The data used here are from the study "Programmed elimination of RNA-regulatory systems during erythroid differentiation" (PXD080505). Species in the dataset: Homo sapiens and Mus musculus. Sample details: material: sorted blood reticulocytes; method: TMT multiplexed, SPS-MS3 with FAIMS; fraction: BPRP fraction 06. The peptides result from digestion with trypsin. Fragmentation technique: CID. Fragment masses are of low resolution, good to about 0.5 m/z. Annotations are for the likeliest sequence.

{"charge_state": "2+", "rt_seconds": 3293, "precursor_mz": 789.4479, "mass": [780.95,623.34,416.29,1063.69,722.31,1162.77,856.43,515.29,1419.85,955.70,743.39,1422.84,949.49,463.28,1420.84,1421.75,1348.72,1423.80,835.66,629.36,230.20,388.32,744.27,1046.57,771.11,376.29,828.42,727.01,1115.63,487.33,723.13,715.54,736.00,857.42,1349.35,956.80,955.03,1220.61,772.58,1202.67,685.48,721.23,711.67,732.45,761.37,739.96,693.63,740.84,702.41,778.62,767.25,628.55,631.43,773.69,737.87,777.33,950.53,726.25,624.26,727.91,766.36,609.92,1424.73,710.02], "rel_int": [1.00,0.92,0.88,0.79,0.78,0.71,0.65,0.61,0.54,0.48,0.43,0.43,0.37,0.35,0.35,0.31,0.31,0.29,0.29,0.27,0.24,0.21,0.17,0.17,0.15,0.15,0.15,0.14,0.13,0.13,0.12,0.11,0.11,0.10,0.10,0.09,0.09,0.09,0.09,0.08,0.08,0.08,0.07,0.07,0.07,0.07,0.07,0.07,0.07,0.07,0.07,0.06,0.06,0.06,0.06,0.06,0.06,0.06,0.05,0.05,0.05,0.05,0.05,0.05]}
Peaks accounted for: y(1) at 376.29; a(1) at 388.32; b(1) at 416.29; y(2) at 463.28; a(2) at 487.33; b(2) at 515.29; y(3) at 623.34; y(3) iso1 at 624.26; b(3) at 629.36; y(4) at 722.31; y(4) iso1 at 723.13; b(4)-NH3 at 726.25; b(4) at 743.39; b(4) iso1 at 744.27; y(5) at 835.66; b(5) at 856.43; b(5) iso1 at 857.42; y(6) at 949.49; y(6) iso1 at 950.53; b(6) at 955.70; b(6) iso1 at 956.80; y(7)-NH3 at 1046.57; y(7) at 1063.69; b(7) at 1115.63; y(8) at 1162.77; b(8) at 1202.67
Candidates, best first: {"[+229.1629]-WVNNIVC[+57.0215]SK[+229.1629]": "very strong, 99%"}
Modified residues: a TMT 6/10/11-plex tag on the N-terminus, carbamidomethylation on C7 and a TMT 6/10/11-plex tag on K9; Error: +0.7 ppm; Bond coverage: 8 of 8; Protein match: Peptide-N(4)-(N-acetyl-beta-glucosaminyl)asparagine amidase (Ngly1, Q9JI78); Residues: 241-249; Protein's organism: Mus musculus; Residues the ladder does not order: none